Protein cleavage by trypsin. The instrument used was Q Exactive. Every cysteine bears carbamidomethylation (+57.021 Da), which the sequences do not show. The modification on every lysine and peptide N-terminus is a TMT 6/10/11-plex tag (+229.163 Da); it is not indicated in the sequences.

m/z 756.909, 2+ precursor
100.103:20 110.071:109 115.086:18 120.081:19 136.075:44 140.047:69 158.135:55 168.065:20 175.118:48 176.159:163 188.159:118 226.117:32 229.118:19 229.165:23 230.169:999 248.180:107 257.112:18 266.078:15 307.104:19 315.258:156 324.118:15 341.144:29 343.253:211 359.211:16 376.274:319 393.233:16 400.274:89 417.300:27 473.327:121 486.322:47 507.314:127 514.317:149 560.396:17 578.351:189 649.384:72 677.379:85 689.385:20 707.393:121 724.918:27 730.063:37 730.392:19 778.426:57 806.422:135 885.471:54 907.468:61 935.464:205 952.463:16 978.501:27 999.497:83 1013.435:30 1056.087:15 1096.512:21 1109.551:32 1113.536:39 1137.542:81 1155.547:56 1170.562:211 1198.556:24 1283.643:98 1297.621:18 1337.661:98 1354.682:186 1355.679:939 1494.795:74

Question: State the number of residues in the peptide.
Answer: 9 residues.

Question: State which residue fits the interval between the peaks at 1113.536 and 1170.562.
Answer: The residue mass of glycine (G) is 57.021, which matches the gap of 57.026.

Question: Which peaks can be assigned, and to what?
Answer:
  230.169 whole tag
  376.274 y1
  1170.562 y8
  343.253 b1
  935.464 b6
  578.351 y3
  315.258 a1
  514.317 b3
  806.422 b5
  507.314 y2
  707.393 y4
  400.274 b2
  677.379 b4
  999.497 y6
  1137.542 b8
  649.384 a4
  907.468 a6
  778.426 a5
  486.322 a3
  136.075 immonium Y
  1113.536 y7
  1109.551 a8
  1096.512 y7-17
  689.385 y4-18

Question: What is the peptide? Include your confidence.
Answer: LGNYEEAMK
Confidence in the match: high, 99%
Other contenders: none in contention

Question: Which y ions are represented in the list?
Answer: y1, y2, y3, y4, y6, y7 and y8.

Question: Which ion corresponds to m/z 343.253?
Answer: What appears at m/z 343.253 is b1, namely the first residue (L), charge 1+.